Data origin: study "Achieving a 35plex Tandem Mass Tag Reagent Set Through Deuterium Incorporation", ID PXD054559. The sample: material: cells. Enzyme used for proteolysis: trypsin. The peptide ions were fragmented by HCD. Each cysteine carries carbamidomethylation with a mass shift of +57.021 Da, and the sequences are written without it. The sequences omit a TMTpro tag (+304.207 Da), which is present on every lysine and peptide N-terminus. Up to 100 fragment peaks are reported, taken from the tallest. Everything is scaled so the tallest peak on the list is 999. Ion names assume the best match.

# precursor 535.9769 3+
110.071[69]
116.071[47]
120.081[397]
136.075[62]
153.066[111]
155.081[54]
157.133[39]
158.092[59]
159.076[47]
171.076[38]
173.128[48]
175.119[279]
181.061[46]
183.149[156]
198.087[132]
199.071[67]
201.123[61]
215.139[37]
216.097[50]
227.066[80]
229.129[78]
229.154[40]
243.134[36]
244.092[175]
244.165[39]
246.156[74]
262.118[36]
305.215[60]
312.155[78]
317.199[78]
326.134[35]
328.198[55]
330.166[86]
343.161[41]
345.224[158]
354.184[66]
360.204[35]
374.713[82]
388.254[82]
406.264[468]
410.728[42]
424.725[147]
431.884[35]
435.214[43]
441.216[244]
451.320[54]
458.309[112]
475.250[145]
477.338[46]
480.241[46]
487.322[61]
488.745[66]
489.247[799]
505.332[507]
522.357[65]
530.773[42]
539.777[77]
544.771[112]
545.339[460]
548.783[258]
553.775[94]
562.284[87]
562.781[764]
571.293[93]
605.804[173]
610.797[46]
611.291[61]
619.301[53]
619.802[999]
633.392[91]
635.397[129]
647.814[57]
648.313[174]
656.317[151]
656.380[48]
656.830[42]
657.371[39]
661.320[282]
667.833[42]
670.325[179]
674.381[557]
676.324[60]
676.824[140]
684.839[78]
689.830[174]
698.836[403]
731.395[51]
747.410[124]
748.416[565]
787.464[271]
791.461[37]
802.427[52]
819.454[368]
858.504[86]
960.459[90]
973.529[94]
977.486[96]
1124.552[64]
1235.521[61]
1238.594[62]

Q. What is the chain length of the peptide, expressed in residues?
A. Residues: 12.

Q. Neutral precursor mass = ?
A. 1604.909 Da [(m/z − 1.00728) × 3].

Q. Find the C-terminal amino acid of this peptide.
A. Residue: arginine (R).

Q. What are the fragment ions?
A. 175.119 is y1 +R, 246.156 is y2 +A, 345.224 is y3 +V, 458.309 is y4 +L, 545.339 is y5 +S, 674.381 is y6 +E, 787.464 is y7 +L, 858.504 is y8 +A, 973.529 is y9 +D, 406.264 is b1 +T, 505.332 is b2 +V, 633.392 is b3 +Q, 748.416 is b4 +D, 819.454 is b5 +A, 158.092 is y1-NH3, 229.129 is y2-NH3, 328.198 is y3-NH3, 656.380 is y6-H2O, 487.322 is b2-H2O, 731.395 is b4-NH3, 802.427 is b5-NH3, 477.338 is a2, 791.461 is a5, 312.155 is internal LES-H2O, 330.166 is internal LES, 343.161 is internal VQD, 305.215 is whole tag

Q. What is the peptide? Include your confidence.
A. TVQDALESLVAR (prob. 0.99)

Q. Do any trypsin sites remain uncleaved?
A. None were missed.